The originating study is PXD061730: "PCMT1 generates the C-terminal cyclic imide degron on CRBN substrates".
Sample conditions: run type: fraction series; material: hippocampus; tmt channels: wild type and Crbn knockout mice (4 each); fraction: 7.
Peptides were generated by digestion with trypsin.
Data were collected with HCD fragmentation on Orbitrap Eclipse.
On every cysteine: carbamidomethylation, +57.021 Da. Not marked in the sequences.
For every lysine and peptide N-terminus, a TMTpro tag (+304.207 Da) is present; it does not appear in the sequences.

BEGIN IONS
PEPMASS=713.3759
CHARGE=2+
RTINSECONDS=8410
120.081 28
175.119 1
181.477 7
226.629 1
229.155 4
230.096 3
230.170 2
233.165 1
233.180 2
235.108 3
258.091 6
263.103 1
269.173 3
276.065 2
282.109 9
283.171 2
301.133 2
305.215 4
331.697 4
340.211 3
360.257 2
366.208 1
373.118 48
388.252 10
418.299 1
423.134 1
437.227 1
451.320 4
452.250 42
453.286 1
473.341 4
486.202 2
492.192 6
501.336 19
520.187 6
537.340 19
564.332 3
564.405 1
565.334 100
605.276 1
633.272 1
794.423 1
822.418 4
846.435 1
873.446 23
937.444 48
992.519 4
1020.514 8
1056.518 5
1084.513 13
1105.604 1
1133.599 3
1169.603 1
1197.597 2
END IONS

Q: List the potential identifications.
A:
* M(ox)IPCDFLIP [99%]

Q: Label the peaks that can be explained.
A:
mz,ion
120.081,imm(F)
229.155,y2
230.096,int. PC-CO
235.108,int. DF-CO
258.091,int. PC
263.103,int. DF
276.065,int. CD
305.215,tag ion
373.118,int. PCD
423.134,int. CDF
452.250,b1
486.202,int. IPCD
501.336,b2-CH4SO
520.187,int. PCDF
537.340,a2
565.334,b2
633.272,int. PCDFL
794.423,a4
822.418,b4
873.446,b5-CH4SO
937.444,b5
1020.514,b6-CH4SO
1056.518,a6
1084.513,b6
1133.599,b7-CH4SO
1169.603,a7
1197.597,b7

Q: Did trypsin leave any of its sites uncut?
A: Count: 0.